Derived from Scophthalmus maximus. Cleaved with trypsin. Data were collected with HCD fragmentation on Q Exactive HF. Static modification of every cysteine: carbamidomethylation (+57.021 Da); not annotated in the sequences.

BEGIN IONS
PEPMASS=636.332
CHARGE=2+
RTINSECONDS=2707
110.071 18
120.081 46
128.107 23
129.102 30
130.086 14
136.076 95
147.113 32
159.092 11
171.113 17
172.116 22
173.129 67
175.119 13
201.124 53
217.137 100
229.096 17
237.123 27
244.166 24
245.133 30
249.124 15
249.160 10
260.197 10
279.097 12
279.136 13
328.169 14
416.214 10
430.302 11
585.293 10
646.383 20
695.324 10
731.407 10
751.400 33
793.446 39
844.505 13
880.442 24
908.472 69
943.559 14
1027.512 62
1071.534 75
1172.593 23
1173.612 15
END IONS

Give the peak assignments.
120.081,imm. F
129.102,y1-H2O
130.086,y1-NH3
136.076,imm. Y
147.113,y1
171.113,internal AV
173.129,a2
201.124,b2
249.124,internal FT
260.197,y2
279.097,internal YD
430.302,y4
646.383,y6
793.446,y7
908.472,y8
1071.534,y9
1172.593,y10

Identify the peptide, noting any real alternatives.
1. VTYDFTDAVIK 0.99

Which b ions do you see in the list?
b2.

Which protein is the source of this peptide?
Protein-serine/threonine kinase (PDK1, A0A8D3CIC3), residues 116 to 126 (not unique: other genes encoding it, 2).

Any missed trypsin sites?
None were missed.

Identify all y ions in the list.
y1, y2, y4, y6, y7, y8, y9 and y10.